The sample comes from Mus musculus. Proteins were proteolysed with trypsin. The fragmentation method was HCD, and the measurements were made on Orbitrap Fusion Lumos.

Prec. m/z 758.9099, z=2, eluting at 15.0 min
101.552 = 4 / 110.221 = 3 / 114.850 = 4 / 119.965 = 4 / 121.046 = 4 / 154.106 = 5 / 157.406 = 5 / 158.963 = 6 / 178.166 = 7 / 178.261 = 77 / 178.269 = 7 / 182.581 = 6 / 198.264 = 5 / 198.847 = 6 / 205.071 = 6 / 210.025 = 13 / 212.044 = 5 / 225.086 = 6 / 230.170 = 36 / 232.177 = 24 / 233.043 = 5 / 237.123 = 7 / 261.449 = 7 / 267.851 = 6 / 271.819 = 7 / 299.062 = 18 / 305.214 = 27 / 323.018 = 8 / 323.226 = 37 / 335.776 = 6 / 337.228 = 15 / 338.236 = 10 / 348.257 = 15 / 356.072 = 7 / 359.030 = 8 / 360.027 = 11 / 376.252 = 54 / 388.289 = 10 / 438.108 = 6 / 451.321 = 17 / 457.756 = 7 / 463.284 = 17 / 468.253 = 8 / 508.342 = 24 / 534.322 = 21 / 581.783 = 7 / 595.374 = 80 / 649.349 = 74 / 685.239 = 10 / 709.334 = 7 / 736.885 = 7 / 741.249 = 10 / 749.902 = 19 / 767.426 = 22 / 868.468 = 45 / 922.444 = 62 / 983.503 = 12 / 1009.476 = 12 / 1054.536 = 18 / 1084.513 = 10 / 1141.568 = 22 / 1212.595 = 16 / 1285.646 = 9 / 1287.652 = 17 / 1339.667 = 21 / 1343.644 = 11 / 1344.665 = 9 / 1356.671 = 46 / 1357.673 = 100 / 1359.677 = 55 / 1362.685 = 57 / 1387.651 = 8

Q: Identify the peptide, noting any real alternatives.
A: (+304.21)-ASADTGDSGK(+304.21), firm, 99%

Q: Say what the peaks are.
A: 305.214 -> whole tag | 348.257 -> a1 | 376.252 -> b1 | 451.321 -> y1 | 463.284 -> b2 | 508.342 -> y2 | 534.322 -> b3 | 595.374 -> y3 | 649.349 -> b4 | 749.902 -> p-18^2+ | 767.426 -> y5 | 868.468 -> y6 | 922.444 -> b7 | 983.503 -> y7 | 1009.476 -> b8 | 1054.536 -> y8 | 1141.568 -> y9

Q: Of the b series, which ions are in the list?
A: b1, b2, b3, b4, b7 and b8.

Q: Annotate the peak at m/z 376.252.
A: Ion: b1. m/z: 376.252. Corresponds to the first residue (A), charge 1+.